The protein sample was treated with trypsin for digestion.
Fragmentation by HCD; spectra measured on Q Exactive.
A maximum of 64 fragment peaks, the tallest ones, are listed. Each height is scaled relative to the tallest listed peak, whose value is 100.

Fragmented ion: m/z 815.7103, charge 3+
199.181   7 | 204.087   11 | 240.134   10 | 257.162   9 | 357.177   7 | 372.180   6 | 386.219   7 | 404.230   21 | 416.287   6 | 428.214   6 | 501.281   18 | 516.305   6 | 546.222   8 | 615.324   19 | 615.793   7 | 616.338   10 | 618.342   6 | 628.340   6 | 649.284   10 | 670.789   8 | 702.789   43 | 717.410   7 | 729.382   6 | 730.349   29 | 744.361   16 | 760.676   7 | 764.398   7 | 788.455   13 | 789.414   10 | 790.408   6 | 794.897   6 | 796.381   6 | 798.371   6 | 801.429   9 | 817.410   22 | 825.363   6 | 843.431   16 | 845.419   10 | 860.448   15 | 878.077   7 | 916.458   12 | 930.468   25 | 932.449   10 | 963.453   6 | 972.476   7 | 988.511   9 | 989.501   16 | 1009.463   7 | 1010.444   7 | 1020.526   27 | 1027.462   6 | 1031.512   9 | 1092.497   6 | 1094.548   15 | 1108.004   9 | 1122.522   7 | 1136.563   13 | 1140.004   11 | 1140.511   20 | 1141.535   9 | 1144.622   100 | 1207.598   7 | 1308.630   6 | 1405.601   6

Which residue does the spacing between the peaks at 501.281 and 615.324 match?
Peak-to-peak difference 114.043; matches asparagine (N), residue mass 114.043.

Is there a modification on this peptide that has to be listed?
Yep: oxidation on M4 and carbamidomethylation on C10.

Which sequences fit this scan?
YYTM[+15.9949]HLTTLC[+57.0215]NTSLDNPTQR (confident)

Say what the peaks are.
y6 = 730.349, y8 = 930.468, y3 = 404.230, y5 = 615.324, y4 = 501.281, y7 = 843.431, y19^2 = 1141.535, y9 = 1031.512, b9-H2O = 1122.522, y3-H2O = 386.219, b8 = 1027.462, b6 = 825.363

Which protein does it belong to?
ATP synthase mitochondrial F1 complex assembly factor 2 (ATPAF2, Q8N5M1), residues 103 to 122.